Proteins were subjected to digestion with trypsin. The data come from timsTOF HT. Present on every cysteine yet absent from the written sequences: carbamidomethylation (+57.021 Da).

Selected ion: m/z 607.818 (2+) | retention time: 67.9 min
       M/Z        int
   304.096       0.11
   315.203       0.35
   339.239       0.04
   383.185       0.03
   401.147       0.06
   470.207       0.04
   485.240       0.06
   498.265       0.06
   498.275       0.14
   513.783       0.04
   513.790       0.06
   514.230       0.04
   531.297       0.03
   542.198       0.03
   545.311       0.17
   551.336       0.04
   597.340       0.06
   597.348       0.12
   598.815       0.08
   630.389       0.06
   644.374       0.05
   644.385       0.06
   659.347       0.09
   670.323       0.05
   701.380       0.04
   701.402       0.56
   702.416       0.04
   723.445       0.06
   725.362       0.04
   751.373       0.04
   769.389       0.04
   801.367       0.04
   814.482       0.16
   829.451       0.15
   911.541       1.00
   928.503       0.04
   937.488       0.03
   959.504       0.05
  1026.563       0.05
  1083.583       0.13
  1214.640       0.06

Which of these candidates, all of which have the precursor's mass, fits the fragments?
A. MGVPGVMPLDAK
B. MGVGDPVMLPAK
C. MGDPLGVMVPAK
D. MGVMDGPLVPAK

Candidate C, MGDPLGVMVPAK. The matched b and y ions number 4 for A, 4 for B, 14 for C and 5 for D.

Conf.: 0.99
Annotation:
- 315.20: y(3)
- 545.31: y(5)
- 644.39: y(6)
- 701.40: y(7)
- 814.48: y(8)
- 911.54: y(9)
- 1026.56: y(10)
- 513.78: y(10)^2
- 1083.58: y(11)
- 304.10: b(3)
- 401.15: b(4)
- 514.23: b(5)
- 670.32: b(7)
- 801.37: b(8)
- 598.82: prec-H2O^2
- 498.28: internal-PLGVM
- 597.34: internal-PLGVMV